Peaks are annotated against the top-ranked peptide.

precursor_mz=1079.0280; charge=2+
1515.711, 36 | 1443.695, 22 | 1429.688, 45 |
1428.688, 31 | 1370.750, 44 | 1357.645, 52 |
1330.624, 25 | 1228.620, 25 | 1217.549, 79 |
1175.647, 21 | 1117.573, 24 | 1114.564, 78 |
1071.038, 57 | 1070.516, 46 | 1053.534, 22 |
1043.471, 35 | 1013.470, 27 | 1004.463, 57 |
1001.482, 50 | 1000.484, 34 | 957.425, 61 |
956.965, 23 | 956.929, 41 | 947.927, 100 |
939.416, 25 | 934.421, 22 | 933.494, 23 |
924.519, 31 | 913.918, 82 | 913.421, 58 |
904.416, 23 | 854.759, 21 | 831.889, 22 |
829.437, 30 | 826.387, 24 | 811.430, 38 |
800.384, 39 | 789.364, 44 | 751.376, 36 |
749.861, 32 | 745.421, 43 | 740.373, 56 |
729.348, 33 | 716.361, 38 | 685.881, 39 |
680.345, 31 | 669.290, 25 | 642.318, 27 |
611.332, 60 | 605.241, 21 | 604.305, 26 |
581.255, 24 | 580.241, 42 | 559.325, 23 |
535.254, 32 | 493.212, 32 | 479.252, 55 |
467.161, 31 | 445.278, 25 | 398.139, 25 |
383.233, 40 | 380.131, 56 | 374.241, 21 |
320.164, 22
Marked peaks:
m/z 479.252: y(4)+
m/z 642.318: y(5)+ +Y
m/z 729.348: y(6)+ +S
m/z 800.384: y(7)+ +A
m/z 1043.471: y(9)+ +NE
m/z 611.332: b(6)+
m/z 740.373: b(7)+ +E
m/z 1001.482: b(9)+ +NF
m/z 1114.564: b(10)+ +I
m/z 1228.620: b(11)+ +N
m/z 1357.645: b(12)+ +E
m/z 1428.688: b(13)+ +A
m/z 1515.711: b(14)+ +S
m/z 913.421: b(16)++ +YM[+15.9949]
m/z 956.929: b(17)++ +S
m/z 1013.470: b(18)++ +I
m/z 904.416: b(16)-H2O++
m/z 947.927: b(17)-H2O++
m/z 1004.463: b(18)-H2O++
m/z 1070.516: p-NH3++
m/z 398.139: SYM[+15.9949] internal
m/z 913.918: b(16)++ 13C
m/z 957.425: b(17)++ 13C
m/z 1429.688: b(13)+ 13C
Peptide matches: {"GVFHGIENFINEASYM[+15.9949]SIL": "confident"}
PTMs: oxidation on M16; Formula: C98H145N23O30S; Mass error: +7.7 ppm; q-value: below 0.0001; Precursor neutral mass: 2156.041 Da; Order taken from the database: G1-I6, N8-F9

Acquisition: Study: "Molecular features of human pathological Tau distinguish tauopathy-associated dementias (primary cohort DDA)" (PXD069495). Sample species: Homo sapiens. Sample details: material: cerebral cortex; clinical group: chronic traumatic encephalopathy; extract: sarkosyl-insoluble fraction. The protease here was trypsin. The instrument used was timsTOF Pro.